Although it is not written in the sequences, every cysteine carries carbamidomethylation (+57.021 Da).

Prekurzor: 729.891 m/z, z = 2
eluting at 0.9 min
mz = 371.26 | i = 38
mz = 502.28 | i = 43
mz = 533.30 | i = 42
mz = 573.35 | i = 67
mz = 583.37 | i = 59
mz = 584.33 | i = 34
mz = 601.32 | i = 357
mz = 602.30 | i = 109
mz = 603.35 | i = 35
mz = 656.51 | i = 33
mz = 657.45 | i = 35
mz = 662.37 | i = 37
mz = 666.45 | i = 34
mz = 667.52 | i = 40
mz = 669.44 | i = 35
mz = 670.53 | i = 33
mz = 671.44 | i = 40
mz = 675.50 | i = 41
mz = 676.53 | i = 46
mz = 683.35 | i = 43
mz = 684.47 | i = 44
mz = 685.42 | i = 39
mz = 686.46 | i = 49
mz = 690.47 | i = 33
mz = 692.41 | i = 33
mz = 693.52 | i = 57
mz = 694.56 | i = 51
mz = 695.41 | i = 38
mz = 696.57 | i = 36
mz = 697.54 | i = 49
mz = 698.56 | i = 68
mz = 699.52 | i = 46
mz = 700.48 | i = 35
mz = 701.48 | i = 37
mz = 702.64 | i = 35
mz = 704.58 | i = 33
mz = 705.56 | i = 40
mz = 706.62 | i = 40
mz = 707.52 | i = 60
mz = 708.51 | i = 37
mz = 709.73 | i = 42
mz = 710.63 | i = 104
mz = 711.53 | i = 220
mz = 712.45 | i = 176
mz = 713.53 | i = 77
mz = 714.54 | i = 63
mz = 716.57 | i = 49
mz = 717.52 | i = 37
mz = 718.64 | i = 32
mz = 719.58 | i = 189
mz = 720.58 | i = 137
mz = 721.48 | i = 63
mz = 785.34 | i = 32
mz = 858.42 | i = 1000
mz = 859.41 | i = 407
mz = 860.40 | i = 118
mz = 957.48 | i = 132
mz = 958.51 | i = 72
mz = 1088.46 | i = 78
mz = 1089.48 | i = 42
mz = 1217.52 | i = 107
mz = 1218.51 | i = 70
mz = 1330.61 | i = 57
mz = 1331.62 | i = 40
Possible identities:
1) KLEMVPVECVVR (99%)
PTMs: only the fixed ones
Share of listed intensity explained: 51%
Backbone bonds with an ion: 7 of 11
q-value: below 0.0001
Stretches of unproven order: P6-V7, C9-R12
Assignments: 858.42 -> y7; 859.41 -> y7 iso1; 601.32 -> b5; 957.48 -> y8; 602.30 -> b5 iso1; 1217.52 -> y10; 1088.46 -> y9; 958.51 -> y8 iso1; 1218.51 -> y10 iso1; 573.35 -> a5; 583.37 -> b5-H2O; 1330.61 -> y11; 502.28 -> b4; 533.30 -> y4; 1089.48 -> y9 iso1; 1331.62 -> y11 iso1; 371.26 -> b3; 662.37 -> y5

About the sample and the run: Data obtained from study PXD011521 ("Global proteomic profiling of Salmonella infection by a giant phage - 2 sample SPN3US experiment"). Digestion: trypsin. The data come from LTQ Orbitrap Velos. Fragment tolerance: 0.5 m/z.